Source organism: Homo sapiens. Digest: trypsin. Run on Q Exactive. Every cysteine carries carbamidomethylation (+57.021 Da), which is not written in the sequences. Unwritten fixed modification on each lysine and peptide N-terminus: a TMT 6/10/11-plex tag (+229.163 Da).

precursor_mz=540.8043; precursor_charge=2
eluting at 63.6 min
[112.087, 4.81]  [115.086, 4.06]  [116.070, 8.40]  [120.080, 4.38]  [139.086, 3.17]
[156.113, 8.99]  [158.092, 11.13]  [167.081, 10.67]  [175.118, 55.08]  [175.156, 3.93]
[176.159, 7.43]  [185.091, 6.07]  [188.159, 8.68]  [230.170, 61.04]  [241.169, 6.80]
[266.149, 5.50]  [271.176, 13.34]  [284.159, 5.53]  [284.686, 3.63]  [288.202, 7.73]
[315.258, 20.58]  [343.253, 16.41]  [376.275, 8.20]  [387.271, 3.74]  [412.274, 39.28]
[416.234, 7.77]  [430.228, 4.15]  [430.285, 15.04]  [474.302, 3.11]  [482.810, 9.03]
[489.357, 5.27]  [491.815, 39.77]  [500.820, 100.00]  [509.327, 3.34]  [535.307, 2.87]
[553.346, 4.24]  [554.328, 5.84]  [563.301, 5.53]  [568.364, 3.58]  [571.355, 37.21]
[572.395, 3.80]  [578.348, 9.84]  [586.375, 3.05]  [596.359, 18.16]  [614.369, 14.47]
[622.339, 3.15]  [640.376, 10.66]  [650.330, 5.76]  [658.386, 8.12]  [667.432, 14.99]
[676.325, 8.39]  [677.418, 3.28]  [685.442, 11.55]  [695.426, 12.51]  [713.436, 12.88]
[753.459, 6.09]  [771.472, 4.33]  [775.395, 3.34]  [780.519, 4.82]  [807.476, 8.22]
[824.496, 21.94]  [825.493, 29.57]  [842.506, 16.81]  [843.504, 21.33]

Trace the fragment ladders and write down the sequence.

With m/z 540.8043 and charge 2+, the precursor has a neutral mass of 1079.594 Da.

We read the y series from the C-terminus, starting from water plus a proton (19.018):
y1 175.118: +156.100 = R
y2 288.202: +113.084 = L/I
y3 387.271: +99.069 = V
y4 474.302: +87.031 = S
y5 571.355: +97.053 = P
From the last y ion to the whole peptide (MH+): 509.25 = an unread stretch

Sequence with mass gaps: (509.25 Da)PSVLR. L stands for leucine or isoleucine, which have the same mass.

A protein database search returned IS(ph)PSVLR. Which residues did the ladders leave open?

The gap of 509.25 is (tmt)-IS(ph), calculated 509.245.
Calculated mass 1079.594 Da; observed 1079.594 Da.

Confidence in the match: 99%
Peaks accounted for: tag ion 230.170, y1 175.118, parent-98^2 491.815, b2-98 412.274, y5 571.355, a1 315.258, b4-98 596.359, b1 343.253, y2-17 271.176, b5-98 695.426, y1-17 158.092, y6-98 640.376, b4-18 676.325, y2 288.202, y5-17 554.328, PSV internal 284.159, PSV-18 internal 266.149, Imm-R-17 112.087, y5-18 553.346, y3 387.271, b5-18 775.395, b3-98 509.327, y4 474.302